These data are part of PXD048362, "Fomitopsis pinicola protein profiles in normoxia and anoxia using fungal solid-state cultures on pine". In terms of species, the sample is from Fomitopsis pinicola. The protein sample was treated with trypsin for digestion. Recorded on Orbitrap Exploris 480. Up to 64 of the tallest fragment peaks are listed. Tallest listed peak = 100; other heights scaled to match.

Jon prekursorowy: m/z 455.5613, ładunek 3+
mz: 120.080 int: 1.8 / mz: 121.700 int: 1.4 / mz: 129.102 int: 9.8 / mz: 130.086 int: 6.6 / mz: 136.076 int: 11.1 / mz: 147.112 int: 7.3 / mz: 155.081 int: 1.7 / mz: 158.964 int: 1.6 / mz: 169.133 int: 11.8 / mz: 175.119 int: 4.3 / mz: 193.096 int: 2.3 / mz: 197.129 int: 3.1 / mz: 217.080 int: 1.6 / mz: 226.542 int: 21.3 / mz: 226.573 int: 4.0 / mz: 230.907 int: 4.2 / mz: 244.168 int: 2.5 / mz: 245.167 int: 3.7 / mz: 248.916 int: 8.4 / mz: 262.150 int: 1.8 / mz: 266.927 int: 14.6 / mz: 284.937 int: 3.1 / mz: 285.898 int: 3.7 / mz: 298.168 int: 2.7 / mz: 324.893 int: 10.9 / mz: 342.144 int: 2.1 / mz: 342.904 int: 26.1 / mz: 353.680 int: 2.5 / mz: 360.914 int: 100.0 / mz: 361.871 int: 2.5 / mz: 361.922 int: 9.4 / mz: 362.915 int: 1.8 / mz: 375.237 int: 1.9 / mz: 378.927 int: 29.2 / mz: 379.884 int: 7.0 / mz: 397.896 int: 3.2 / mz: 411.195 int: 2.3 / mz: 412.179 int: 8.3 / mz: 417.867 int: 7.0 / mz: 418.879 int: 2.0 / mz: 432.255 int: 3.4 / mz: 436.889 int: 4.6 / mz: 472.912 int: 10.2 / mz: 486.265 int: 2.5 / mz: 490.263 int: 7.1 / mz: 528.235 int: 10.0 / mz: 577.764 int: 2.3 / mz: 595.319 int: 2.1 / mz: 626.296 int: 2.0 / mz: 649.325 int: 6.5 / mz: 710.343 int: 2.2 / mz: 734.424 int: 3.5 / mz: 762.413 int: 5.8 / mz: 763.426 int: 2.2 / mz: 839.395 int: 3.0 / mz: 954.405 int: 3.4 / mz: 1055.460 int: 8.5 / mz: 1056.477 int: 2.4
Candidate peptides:
- IPVTDDEYKER	90%
Modified residues: none; Molecular formula: C59H93N15O22; Explained intensity: 15%; Bond coverage: 8 of 10; Neutral mass: 1363.662 Da
Ion assignments:
mz: 120.080 int: 1.8 label: ? / mz: 121.700 int: 1.4 label: ? / mz: 129.102 int: 9.8 label: ? / mz: 130.086 int: 6.6 label: ? / mz: 136.076 int: 11.1 label: immonium Y / mz: 147.112 int: 7.3 label: ? / mz: 155.081 int: 1.7 label: ? / mz: 158.964 int: 1.6 label: ? / mz: 169.133 int: 11.8 label: ? / mz: 175.119 int: 4.3 label: y1 / mz: 193.096 int: 2.3 label: ? / mz: 197.129 int: 3.1 label: ? / mz: 217.080 int: 1.6 label: ? / mz: 226.542 int: 21.3 label: ? / mz: 226.573 int: 4.0 label: ? / mz: 230.907 int: 4.2 label: ? / mz: 244.168 int: 2.5 label: ? / mz: 245.167 int: 3.7 label: ? / mz: 248.916 int: 8.4 label: ? / mz: 262.150 int: 1.8 label: ? / mz: 266.927 int: 14.6 label: ? / mz: 284.937 int: 3.1 label: ? / mz: 285.898 int: 3.7 label: ? / mz: 298.168 int: 2.7 label: y4 2+ / mz: 324.893 int: 10.9 label: ? / mz: 342.144 int: 2.1 label: ? / mz: 342.904 int: 26.1 label: ? / mz: 353.680 int: 2.5 label: y5-H2O 2+ / mz: 360.914 int: 100.0 label: ? / mz: 361.871 int: 2.5 label: ? / mz: 361.922 int: 9.4 label: ? / mz: 362.915 int: 1.8 label: ? / mz: 375.237 int: 1.9 label: ? / mz: 378.927 int: 29.2 label: ? / mz: 379.884 int: 7.0 label: ? / mz: 397.896 int: 3.2 label: ? / mz: 411.195 int: 2.3 label: y6-H2O 2+ / mz: 412.179 int: 8.3 label: ? / mz: 417.867 int: 7.0 label: y10 3+ / mz: 418.879 int: 2.0 label: ? / mz: 432.255 int: 3.4 label: y3 / mz: 436.889 int: 4.6 label: ? / mz: 472.912 int: 10.2 label: ? / mz: 486.265 int: 2.5 label: ? / mz: 490.263 int: 7.1 label: ? / mz: 528.235 int: 10.0 label: y8 2+ / mz: 577.764 int: 2.3 label: y9 2+ / mz: 595.319 int: 2.1 label: y4 / mz: 626.296 int: 2.0 label: y10 2+ / mz: 649.325 int: 6.5 label: ? / mz: 710.343 int: 2.2 label: ? / mz: 734.424 int: 3.5 label: ? / mz: 762.413 int: 5.8 label: ? / mz: 763.426 int: 2.2 label: ? / mz: 839.395 int: 3.0 label: y6 / mz: 954.405 int: 3.4 label: y7 / mz: 1055.460 int: 8.5 label: y8 / mz: 1056.477 int: 2.4 label: ?